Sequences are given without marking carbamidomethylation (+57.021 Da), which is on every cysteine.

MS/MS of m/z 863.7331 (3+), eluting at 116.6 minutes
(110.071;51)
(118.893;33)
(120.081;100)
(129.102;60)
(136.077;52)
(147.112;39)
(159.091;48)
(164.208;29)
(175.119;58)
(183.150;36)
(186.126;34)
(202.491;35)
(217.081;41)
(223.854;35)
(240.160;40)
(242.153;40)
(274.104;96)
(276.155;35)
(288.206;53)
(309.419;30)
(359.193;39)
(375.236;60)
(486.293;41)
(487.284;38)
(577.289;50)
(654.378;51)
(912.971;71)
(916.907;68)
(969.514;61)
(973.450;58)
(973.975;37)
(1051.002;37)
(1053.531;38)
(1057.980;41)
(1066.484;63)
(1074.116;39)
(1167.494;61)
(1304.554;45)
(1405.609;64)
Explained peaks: y1 +R = 175.119, y3 +TV = 375.236, y10 = 1167.494, y11 +H = 1304.554, y12 +T = 1405.609, y16^2 = 916.907, y17^2 +L = 973.450, y18^2 +W = 1066.484, b2 +TD = 217.081, b3 +G = 274.104, y18-NH3^2 = 1057.980, internal LQ = 242.153, H immonium = 110.071, W immonium = 159.091
Best candidate: TDGLAWLGELQTHSWSN(+0.98)DSDTVR, probability 85%
Modifications: deamidation on N17
Molecular formula: C111H165N31O41
Monoisotopic mass: 2588.1779 Da
Bonds covered: 10 of 22
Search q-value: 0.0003
From protein: Antigen-presenting glycoprotein CD1d (CD1D, P15813)
Species: Homo sapiens
Observed mass: 2588.177 Da
Residues the ladder does not order: T1-D2, L4-A5, G8-Q11, S14-D20, T21-V22

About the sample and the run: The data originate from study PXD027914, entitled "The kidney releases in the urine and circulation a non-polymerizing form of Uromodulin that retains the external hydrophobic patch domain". The sample derives from Homo sapiens. Experimental condition: material: urine; method: Orbitrap Exploris 480, FAIMS 3 compensation voltages, 180 min gradient. The protease used was trypsin. Fragment ions were generated by HCD.